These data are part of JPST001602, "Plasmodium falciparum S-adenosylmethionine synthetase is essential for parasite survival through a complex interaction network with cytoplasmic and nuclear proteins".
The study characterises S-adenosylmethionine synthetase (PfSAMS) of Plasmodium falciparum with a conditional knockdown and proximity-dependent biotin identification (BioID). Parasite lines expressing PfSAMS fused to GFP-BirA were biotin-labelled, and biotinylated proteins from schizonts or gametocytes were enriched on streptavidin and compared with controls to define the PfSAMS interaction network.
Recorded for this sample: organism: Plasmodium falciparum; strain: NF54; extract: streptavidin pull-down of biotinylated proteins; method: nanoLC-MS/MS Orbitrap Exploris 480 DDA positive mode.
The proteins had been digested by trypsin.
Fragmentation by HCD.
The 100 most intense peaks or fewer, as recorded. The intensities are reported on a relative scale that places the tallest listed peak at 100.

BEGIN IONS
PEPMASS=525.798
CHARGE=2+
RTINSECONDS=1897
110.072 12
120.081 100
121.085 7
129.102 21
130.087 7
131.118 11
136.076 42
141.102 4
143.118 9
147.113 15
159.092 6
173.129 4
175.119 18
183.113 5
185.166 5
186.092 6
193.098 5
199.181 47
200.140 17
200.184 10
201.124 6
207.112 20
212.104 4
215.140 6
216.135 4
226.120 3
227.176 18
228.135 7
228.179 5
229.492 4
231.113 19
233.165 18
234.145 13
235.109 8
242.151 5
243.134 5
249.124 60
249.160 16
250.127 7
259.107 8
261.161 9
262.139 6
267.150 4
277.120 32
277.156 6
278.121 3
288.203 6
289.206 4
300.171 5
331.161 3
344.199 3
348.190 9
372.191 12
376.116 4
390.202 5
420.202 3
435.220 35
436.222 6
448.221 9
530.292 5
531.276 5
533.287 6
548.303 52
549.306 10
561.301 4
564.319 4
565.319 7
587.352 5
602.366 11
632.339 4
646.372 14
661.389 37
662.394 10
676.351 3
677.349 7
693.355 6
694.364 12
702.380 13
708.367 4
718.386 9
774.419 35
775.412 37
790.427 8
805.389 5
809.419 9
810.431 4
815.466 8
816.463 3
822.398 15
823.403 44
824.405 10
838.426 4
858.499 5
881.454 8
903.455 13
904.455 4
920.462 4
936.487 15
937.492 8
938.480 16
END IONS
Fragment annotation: 120.081 is immonium F, 249.124 is a2, 548.303 is y5, 661.389 is y6, 435.220 is y4, 277.120 is b2, 129.102 is y1-18, 147.113 is y1, 234.145 is y2, 372.191 is b3-18, 662.394 is y6 iso1, 549.306 is y5 iso1, 348.190 is y3, 259.107 is b2-18, 121.085 is immonium F iso1, 250.127 is a2 iso1, 130.087 is y1-17, 436.222 is y4 iso1, 390.202 is b3, 531.276 is y5-17, 530.292 is y5-18, 216.135 is y2-18, 331.161 is y3-17, 278.121 is b2 iso1
Best match: EFLLLSNSK (high)
Modified residues: none; Calculated monoisotopic mass: 1049.5757 Da; Backbone bonds with an ion: 7 of 8; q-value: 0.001